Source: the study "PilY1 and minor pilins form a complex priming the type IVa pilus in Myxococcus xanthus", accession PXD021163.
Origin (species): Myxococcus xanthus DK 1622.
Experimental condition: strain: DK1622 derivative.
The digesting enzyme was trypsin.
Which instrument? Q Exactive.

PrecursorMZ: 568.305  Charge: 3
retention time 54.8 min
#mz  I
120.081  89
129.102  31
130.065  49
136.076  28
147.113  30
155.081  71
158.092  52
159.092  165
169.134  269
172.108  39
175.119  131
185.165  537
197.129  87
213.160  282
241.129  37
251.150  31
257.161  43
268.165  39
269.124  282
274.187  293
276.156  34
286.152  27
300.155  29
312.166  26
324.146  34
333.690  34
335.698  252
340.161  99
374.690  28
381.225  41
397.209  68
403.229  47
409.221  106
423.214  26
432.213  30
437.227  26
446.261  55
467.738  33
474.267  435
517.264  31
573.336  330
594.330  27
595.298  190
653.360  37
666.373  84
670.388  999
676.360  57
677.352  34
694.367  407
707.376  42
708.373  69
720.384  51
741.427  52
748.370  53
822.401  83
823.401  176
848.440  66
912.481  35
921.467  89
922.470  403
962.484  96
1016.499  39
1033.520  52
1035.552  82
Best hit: GTLHWVPGNAPVAEVR (0.99)
Explained intensity: 68% | Bond coverage: 12 of 15 | Protein match: Glutamine--tRNA ligase (glnS, Q1D9U0) | Organism: Myxococcus xanthus
What each peak is:
* 155.081 = internal PG
* 158.092 = y1-NH3+
* 159.092 = imm. W
* 169.134 = internal VP-CO
* 175.119 = y1+
* 197.129 = internal VP
* 251.150 = internal LH
* 257.161 = y2-NH3+
* 268.165 = internal APV
* 269.124 = internal PGN
* 274.187 = y2+
* 300.155 = internal VAE
* 324.146 = internal HW
* 335.698 = y6++
* 340.161 = internal PGNA
* 381.225 = a4+
* 397.209 = internal PVAE
* 403.229 = y3+
* 409.221 = b4+
* 423.214 = internal HWV
* 437.227 = internal LHW
* 474.267 = y4+
* 517.264 = b10++
* 573.336 = y5+
* 595.298 = b5+
* 653.360 = y6-NH3+
* 666.373 = a6+
* 670.388 = y6+
* 676.360 = b6-H2O+
* 694.367 = b6+
* 707.376 = y13-H2O++
* 741.427 = y7+
* 848.440 = b8+
* 912.481 = y9+
* 962.484 = b9+
* 1016.499 = b10-NH3+
* 1033.520 = b10+